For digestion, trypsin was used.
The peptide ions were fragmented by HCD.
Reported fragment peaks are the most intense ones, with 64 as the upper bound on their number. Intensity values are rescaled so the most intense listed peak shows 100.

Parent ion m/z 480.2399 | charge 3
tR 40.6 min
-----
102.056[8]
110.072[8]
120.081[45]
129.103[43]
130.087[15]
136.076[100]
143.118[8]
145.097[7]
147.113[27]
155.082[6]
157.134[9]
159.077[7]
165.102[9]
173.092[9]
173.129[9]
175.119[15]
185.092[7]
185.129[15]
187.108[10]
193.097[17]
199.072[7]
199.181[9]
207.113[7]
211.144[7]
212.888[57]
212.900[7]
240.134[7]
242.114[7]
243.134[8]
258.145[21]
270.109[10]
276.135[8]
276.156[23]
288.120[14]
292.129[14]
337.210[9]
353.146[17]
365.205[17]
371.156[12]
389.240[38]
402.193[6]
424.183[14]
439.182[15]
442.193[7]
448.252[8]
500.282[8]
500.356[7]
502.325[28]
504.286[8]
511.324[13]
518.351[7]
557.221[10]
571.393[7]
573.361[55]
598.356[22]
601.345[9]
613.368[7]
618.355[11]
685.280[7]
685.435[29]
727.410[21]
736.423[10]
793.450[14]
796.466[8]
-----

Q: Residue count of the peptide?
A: Peptide length = 14 residues.

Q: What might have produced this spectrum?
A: ESATADAGYAILEK (prob. 99%)

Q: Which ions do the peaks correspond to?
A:
102.056: a1
129.103: y1-H2O
130.087: y1-NH3
136.076: immonium Y
145.097: internal-AT-CO
147.113: y1
155.082: internal-AT-H2O
157.134: internal-AI-CO
159.077: internal-SA
173.092: internal-AT
185.129: internal-AI
199.072: b2-H2O
243.134: internal-LE
258.145: y2-H2O
270.109: b3-H2O
276.156: y2
288.120: b3
292.129: internal-AGY
371.156: b4-H2O
389.240: y3
442.193: b5-H2O
502.325: y4
557.221: b6-H2O
573.361: y5
685.280: b8-H2O
736.423: y6
793.450: y7

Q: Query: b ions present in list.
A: b3.

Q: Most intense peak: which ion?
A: It is immonium Y at m/z 136.076: the immonium ion of tyrosine.

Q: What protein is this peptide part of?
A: RNA-binding protein 10 (RBM10, P98175, Homo sapiens), residues 686 to 699.